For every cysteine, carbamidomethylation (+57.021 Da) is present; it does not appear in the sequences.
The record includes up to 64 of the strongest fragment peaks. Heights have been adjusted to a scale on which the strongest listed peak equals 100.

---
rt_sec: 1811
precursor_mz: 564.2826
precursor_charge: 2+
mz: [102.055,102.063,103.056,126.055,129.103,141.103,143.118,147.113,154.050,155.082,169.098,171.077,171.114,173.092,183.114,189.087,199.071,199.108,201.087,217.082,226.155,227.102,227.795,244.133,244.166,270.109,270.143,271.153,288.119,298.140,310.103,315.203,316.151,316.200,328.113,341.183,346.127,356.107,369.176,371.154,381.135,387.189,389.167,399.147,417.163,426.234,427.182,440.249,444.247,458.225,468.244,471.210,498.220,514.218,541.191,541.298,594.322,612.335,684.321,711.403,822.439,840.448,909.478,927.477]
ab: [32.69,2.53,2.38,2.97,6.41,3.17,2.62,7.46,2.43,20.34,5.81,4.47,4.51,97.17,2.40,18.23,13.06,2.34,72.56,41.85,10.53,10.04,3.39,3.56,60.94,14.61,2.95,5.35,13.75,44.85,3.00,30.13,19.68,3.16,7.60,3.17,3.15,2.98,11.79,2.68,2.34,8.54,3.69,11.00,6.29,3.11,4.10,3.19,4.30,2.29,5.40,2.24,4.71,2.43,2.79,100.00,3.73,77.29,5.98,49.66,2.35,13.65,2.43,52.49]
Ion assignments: y5 at 541.298 | a2 at 173.092 | y6 at 612.335 | b2 at 201.087 | y2 at 244.166 | y9 at 927.477 | y7 at 711.403 | int. APE at 298.140 | int. ES at 217.082 | immonium E at 102.055 | y3 at 315.203 | int. SEV at 316.151 | int. ES-28 at 189.087 | b3-18 at 270.109 | b3 at 288.119 | y8 at 840.448 | int. ES-18 at 199.071 | int. APEA at 369.176 | b4-18 at 399.147 | y2-18 at 226.155 | int. PE at 227.102 | int. SEVA at 387.189 | int. ESE-18 at 328.113 | y1 at 147.113 | y1-18 at 129.103 | b4 at 417.163 | b7 at 684.321 | int. AP at 169.098 | y5(2+) at 271.153 | b5-18 at 498.220 | int. VA at 171.114 | y4 at 444.247 | y6-18 at 594.322 | a4 at 389.167 | int. AP-28 at 141.103 | int. ESE at 346.127 | y4-18 at 426.234 | int. VA-28 at 143.118 | y8-18 at 822.439 | int. PE-28 at 199.108
Plausible peptides:
#1 AESEVAPEAPK (0.99)
Molecular formula: C48H78N12O19 | Theoretical neutral mass: 1126.5506 Da | Intensity explained: 91% | Bond coverage: 9 of 10 | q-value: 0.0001 | Order not shown by the fragments: A1-E2

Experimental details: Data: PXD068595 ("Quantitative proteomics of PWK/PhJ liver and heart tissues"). Sample source (organism): Mus musculus. Conditions of this sample: strain: PWK/PhJ; material: heart. Digestion: trypsin. Fragmentation by HCD; spectra measured on Orbitrap Exploris 480.